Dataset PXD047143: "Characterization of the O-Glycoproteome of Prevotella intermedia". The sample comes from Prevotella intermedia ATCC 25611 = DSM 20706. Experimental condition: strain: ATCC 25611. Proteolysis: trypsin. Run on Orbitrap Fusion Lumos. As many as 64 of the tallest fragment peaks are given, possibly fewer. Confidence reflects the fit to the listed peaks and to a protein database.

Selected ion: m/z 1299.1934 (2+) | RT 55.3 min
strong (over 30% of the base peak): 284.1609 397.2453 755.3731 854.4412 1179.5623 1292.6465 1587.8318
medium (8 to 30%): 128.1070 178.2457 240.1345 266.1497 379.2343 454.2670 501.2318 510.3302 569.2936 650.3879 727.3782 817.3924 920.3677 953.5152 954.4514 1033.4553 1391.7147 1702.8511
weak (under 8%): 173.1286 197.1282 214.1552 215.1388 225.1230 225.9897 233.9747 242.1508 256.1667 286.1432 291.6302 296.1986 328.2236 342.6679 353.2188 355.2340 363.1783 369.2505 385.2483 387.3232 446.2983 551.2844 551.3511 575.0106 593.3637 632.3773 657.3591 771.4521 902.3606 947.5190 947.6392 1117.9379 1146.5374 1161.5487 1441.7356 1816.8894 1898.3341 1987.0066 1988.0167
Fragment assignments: [(128.1070, "a_1"), (197.1282, "int. PV"), (214.1552, "int. QI-CO"), (215.1388, "int. IT"), (242.1508, "int. QI"), (256.1667, "a_2"), (266.1497, "b_2-H2O"), (284.1609, "b_2"), (296.1986, "int. PVV"), (328.2236, "int. IIT"), (355.2340, "int. QII"), (363.1783, "int. PQH"), (369.2505, "a_3"), (379.2343, "b_3-H2O"), (397.2453, "b_3"), (510.3302, "b_4"), (593.3637, "b_5-H2O"), (650.3879, "b_6-H2O"), (657.3591, "y_5"), (817.3924, "y_6"), (954.4514, "y_7"), (1161.5487, "y_9-H2O"), (1179.5623, "y_9"), (1292.6465, "y_10"), (1391.7147, "y_11"), (1587.8318, "y_13"), (1702.8511, "y_14"), (1987.0066, "y_17"), (1988.0167, "y_17 13C")]
Proposed peptide: [Acetyl]-LQIITGLNDPVVLPQHC[Carbamidomethyl]YSFLK (prob. 85%)
Mods: acetylation on the N-terminus and carbamidomethylation on C17 | Molecular formula: C120H189N29O33S | Precursor mass error: -0.0 ppm | Matched intensity: 63% | Bonds covered: 12 of 21 | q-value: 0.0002 | Order not fixed by the main ion series: L1-Q2, G6-N8, P10-V11, P14-Q15, Y18-K22